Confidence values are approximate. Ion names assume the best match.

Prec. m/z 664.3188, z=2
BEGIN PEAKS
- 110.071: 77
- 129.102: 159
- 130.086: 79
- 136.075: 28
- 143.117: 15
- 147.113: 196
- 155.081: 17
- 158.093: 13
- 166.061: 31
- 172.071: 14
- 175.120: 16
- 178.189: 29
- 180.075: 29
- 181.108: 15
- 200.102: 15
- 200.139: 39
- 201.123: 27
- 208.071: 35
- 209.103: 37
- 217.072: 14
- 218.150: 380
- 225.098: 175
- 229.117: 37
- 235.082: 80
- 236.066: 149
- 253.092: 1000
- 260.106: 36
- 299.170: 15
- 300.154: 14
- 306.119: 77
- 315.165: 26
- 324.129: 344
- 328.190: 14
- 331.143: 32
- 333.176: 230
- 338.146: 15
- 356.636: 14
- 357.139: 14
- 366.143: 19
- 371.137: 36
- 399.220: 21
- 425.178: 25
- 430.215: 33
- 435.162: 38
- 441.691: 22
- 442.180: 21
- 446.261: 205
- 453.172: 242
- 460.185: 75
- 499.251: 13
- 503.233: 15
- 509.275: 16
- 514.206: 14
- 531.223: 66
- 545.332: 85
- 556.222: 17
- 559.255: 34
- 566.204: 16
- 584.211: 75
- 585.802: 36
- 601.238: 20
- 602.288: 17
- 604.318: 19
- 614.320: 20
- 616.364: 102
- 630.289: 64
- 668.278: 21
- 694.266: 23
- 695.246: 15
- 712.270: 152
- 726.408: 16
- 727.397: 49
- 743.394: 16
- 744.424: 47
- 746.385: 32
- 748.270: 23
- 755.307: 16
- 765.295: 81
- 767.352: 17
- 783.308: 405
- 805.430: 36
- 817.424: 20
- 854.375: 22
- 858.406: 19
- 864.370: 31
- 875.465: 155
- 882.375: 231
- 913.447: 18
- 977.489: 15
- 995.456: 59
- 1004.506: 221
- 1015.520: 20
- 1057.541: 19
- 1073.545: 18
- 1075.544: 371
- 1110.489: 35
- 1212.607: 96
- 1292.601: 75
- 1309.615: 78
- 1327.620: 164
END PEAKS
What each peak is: [(147.11, "y1"), (218.15, "y2"), (333.18, "y3"), (446.26, "y4"), (545.33, "y5"), (616.36, "y6"), (744.42, "y7"), (875.47, "y8"), (1004.51, "y9"), (1075.54, "y10"), (1212.61, "y11"), (253.09, "b2"), (324.13, "b3"), (453.17, "b4"), (584.21, "b5"), (712.27, "b6"), (356.64, "b6^2"), (783.31, "b7"), (882.38, "b8"), (441.69, "b8^2"), (995.46, "b9"), (1110.49, "b10"), (129.10, "y1-H2O"), (130.09, "y1-NH3"), (200.14, "y2-H2O"), (201.12, "y2-NH3"), (315.17, "y3-H2O"), (726.41, "y7-H2O"), (727.40, "y7-NH3"), (1057.54, "y10-H2O"), (235.08, "b2-H2O"), (306.12, "b3-H2O"), (435.16, "b4-H2O"), (566.20, "b5-H2O"), (694.27, "b6-H2O"), (695.25, "b6-NH3"), (765.30, "b7-H2O"), (864.37, "b8-H2O"), (225.10, "a2"), (425.18, "a4"), (755.31, "a7"), (181.11, "HA-CO internal"), (200.10, "QA internal"), (209.10, "HA internal"), (229.12, "ID internal"), (260.11, "MQ internal"), (299.17, "QAV internal"), (300.15, "IDA internal"), (331.14, "MQA internal"), (338.15, "HAE internal"), (399.22, "AVID internal"), (430.22, "MQAV internal"), (460.19, "AEMQ internal"), (110.07, "imm(H)")]
Plausible peptides:
* DHAEMQAVIDAK | very high
PTMs: none | Formula: C55H90N16O20S | Calculated mass: 1326.6238 Da | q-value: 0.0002 | Neutral mass: 1326.623 Da | Order not fixed by the main ion series: none

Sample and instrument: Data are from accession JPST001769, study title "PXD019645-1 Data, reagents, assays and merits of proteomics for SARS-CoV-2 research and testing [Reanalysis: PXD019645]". The digest was prepared with trypsin. Measured on Orbitrap Fusion Lumos.